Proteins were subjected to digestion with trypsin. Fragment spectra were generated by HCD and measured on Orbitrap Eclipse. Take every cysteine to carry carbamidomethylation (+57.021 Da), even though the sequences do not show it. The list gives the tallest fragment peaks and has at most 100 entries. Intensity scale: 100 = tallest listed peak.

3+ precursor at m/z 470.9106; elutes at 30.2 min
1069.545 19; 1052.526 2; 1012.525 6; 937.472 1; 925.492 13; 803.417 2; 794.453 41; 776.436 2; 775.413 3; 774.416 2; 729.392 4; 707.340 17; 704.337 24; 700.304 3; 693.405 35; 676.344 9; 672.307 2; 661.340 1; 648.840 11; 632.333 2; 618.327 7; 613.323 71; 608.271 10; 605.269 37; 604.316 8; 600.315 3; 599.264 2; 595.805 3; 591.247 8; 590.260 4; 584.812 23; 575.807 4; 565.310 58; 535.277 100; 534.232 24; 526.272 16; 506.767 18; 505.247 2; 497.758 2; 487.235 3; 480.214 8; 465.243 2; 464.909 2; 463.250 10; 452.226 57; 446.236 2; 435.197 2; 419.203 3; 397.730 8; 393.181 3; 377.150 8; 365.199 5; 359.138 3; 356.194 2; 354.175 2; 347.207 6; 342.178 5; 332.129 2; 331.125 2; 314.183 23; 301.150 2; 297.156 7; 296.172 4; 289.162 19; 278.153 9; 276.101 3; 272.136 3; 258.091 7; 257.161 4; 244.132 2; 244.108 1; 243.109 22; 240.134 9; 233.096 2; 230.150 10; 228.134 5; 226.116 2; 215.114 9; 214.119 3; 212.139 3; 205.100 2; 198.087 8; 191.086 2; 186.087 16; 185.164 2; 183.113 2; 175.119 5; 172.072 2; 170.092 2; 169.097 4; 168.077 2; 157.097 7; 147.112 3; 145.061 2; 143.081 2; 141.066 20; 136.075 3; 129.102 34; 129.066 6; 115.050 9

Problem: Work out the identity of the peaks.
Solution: 175.119: y1 +R, 289.162: y3 +GG, 452.226: y4 +Y, 565.310: y5 +I, 693.405: y6 +K, 347.207: y6++, 794.453: y7 +T, 397.730: y7++, 925.492: y8 +M, 463.250: y8++, 1012.525: y9 +S, 506.767: y9++, 1069.545: y10 +G, 535.277: y10++, 584.812: y11++ +V, 613.323: y12++ +G, 648.840: y13++ +A, 115.050: b2 +GG, 186.087: b3 +A, 243.109: b4 +G, 342.178: b5 +V, 215.114: y2-NH3, 272.136: y3-NH3, 435.197: y4-NH3, 776.436: y7-H2O, 497.758: y9-H2O++, 1052.526: y10-NH3, 526.272: y10-H2O++, 575.807: y11-H2O++, 604.316: y12-H2O++, 168.077: b3-H2O, 599.264: b8-H2O, 700.304: b9-H2O, 314.183: a5, 464.909: parent-H2O+++, 129.066: int. GA, 129.102: int. GV-CO, 145.061: int. GS, 157.097: int. GV, 205.100: int. MT-CO, 212.139: int. TK-H2O, 214.119: int. GVG, 228.134: int. AGV, 230.150: int. TK, 233.096: int. MT, 258.091: int. GSM-H2O, 276.101: int. GSM, 301.150: int. GVGS, 377.150: int. GSMT, 136.075: immonium Y, 465.243: parent-H2O+++ 13C

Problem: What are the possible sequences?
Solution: GGAGVGSMTKIYGGR (high)

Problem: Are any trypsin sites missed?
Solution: 1 skipped, after K10.

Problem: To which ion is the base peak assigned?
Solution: mz=535.277; ion=y10++; description=the last 10 residues (GSMTKIYGGR), charge 2+

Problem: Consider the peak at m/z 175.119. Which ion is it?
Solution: m/z 175.119 = y1; the last residue (R), charge 1+.